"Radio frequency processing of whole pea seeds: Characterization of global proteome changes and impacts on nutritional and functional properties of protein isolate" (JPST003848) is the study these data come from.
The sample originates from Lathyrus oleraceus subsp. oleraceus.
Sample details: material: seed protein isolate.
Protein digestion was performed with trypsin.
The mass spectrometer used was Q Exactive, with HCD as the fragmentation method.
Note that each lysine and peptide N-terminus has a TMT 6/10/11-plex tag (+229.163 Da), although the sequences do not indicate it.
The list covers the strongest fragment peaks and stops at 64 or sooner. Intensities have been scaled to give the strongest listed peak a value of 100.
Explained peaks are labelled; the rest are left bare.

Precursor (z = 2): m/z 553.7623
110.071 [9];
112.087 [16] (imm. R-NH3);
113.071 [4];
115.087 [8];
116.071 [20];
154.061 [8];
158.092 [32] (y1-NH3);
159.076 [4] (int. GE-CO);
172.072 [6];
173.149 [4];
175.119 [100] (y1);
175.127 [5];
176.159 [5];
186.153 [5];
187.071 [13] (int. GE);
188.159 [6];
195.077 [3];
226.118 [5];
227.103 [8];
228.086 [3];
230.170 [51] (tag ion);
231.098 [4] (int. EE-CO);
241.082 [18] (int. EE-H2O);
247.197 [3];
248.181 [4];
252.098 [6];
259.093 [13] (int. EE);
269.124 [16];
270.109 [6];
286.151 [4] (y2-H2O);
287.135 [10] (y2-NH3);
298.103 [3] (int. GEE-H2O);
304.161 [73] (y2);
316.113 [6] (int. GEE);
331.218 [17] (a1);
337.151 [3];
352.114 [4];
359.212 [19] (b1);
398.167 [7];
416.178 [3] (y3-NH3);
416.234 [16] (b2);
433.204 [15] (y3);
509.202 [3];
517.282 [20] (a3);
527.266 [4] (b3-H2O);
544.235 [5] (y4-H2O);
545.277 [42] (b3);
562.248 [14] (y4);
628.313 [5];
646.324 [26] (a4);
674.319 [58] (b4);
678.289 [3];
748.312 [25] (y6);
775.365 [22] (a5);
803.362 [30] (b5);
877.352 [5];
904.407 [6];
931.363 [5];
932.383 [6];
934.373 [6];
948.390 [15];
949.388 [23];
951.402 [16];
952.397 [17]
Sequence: EGEEEER (secure)
Modifications: only the fixed ones | Calculated monoisotopic mass: 1105.5090 Da | Share of listed intensity explained: 72% | Bond coverage: 6 of 6